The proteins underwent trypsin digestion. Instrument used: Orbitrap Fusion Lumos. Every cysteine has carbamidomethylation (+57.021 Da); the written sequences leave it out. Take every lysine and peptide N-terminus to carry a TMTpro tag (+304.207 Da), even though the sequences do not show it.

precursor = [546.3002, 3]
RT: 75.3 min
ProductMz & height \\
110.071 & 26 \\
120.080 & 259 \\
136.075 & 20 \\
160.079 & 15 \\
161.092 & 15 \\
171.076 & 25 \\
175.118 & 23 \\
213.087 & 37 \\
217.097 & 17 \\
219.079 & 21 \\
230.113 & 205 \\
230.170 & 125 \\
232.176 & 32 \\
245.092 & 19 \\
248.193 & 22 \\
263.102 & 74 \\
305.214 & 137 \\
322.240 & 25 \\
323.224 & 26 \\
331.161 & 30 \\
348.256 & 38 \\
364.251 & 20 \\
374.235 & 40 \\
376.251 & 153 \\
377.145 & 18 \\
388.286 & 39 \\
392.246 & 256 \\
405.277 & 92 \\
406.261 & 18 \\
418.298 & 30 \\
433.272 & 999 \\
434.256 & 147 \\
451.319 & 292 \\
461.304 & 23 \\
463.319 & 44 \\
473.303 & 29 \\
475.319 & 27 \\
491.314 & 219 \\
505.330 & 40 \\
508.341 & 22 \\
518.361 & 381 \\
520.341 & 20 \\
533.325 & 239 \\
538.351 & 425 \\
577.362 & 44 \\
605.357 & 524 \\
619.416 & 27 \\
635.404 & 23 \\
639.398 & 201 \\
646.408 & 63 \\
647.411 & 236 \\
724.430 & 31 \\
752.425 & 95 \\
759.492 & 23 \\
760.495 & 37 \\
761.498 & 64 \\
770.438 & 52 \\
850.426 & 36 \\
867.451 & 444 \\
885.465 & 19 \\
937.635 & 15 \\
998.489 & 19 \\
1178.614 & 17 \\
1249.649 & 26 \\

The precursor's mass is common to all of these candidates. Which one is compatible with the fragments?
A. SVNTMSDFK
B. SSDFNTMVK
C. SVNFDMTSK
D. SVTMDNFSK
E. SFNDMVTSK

Final answer: C, SVNFDMTSK.

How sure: near certain
Assigned peaks: 120.080 [imm(F)]; 263.102 [int(FD)]; 305.214 [tag ion]; 364.251 [a(1)]; 377.145 [int(NFD)]; 392.246 [b(1)]; 451.319 [y(1)]; 463.319 [a(2)]; 473.303 [b(2)-H2O]; 491.314 [b(2)]; 520.341 [y(2)-H2O]; 538.351 [y(2)]; 577.362 [a(3)]; 605.357 [b(3)]; 639.398 [y(3)]; 724.430 [a(4)]; 752.425 [b(4)]; 770.438 [y(4)]; 850.426 [b(5)-NH3]; 867.451 [b(5)]; 885.465 [y(5)]; 998.489 [b(6)]